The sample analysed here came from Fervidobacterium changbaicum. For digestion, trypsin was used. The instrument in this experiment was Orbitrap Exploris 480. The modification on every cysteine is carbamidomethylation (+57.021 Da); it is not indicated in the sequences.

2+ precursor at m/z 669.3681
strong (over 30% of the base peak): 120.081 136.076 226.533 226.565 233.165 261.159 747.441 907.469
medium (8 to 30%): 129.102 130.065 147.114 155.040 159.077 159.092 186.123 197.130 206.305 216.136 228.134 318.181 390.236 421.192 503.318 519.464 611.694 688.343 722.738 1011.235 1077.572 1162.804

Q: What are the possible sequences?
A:
- FLGICPFLGVSK - secure, 99%

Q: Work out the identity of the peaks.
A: y1 147.114; y4 390.236; y5 503.318; y7 747.441; y8 907.469; y10 1077.572; b2 261.159; b3 318.181; b6 688.343; y1-H2O 129.102; y2-H2O 216.136; a2 233.165; immonium F 120.081

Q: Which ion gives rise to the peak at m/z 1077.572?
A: Ion y10 is the peak at m/z 1077.572: the last 10 residues (GICPFLGVSK), charge 1+.